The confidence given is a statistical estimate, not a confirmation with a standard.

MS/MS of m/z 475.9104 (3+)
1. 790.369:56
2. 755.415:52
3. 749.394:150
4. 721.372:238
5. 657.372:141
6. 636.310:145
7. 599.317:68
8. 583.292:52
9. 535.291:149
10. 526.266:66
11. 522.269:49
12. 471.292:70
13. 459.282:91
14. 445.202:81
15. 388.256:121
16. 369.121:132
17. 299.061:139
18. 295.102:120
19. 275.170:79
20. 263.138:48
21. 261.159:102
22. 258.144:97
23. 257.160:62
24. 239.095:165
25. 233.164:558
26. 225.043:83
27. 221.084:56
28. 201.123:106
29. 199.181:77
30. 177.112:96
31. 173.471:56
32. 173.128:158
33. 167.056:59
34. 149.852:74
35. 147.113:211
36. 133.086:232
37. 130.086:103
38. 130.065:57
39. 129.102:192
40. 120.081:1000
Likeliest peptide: FLSDK[GG]WM[Oxidation]LQK, 0.99
Modifications: a diglycine remnant of ubiquitin on K5 and oxidation on M7; Molecular formula: C65H100N16O18S; Theoretical neutral mass: 1424.7122 Da; Mass error: -2.0 ppm; Share of listed intensity explained: 63%; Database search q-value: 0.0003; Source protein: Cystathionine beta-synthase (Cbs, Q91WT9); Position in protein: 382-391; Protein's organism: Mus musculus; Observed mass: 1424.709 Da; Order taken from the database: F1-L2, S3-K5
Assignments:
mz,ion
147.11,y1
275.17,y2
388.26,y3
535.29,y4
721.37,y5
583.29,y8(2+)
261.16,b2
129.10,y1-18
130.09,y1-17
257.16,y2-18
258.14,y2-17
471.29,y4-64
657.37,y5-64
445.20,b4-18
233.16,a2
173.13,int. LS-28
201.12,int. LS
120.08,immonium F

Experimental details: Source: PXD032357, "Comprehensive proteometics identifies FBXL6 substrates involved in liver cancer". The sample was prepared from Mus musculus. Experimental condition: material: liver tissue; health: tumour-adjacent tissue. Digestion enzyme: trypsin. Spectra from Orbitrap Fusion, fragmentation method HCD.